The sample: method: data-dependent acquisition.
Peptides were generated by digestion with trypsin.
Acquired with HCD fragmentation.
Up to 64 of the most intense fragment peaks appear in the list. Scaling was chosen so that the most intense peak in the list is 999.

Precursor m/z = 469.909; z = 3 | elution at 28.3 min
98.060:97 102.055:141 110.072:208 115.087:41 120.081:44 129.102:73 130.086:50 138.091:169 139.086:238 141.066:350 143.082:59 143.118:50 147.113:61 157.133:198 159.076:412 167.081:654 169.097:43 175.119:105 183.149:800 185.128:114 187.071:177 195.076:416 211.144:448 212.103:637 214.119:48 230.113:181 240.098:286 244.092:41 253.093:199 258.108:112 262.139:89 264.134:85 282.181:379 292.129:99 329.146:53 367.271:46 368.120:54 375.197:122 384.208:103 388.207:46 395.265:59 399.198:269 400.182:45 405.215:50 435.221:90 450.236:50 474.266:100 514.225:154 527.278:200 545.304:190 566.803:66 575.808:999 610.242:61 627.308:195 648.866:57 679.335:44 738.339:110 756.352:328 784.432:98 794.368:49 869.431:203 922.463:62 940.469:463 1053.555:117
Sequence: (+57.02)-EAPLAIELDHDK
P(correct): 0.60
Lower-ranked matches: E(+57.02)APLAIELDHDK (0.30)
The site of the modification is ambiguous.
Neutral mass: 1406.705 Da
Peak identities, taking the likeliest candidate: imm(E) 102.055 | imm(H) 110.072 | y1-H2O 129.102 | y1-NH3 130.086 | y1 147.113 | internal LA-CO 157.133 | a1 159.076 | internal AP 169.097 | internal PL-CO 183.149 | internal LA 185.128 | b1 187.071 | internal PL 211.144 | a2 230.113 | b2-H2O 240.098 | internal DH 253.093 | b2 258.108 | y2 262.139 | internal APL 282.181 | internal DHD 368.120 | y10 3+ 384.208 | internal PLAI 395.265 | y3 399.198 | y7 2+ 435.221 | b4-H2O 450.236 | y4 514.225 | y9 2+ 527.278 | y10-H2O 2+ 566.803 | y10 2+ 575.808 | y5 627.308 | y6-H2O 738.339 | y6 756.352 | y7 869.431 | y8-H2O 922.463 | y8 940.469 | y9 1053.555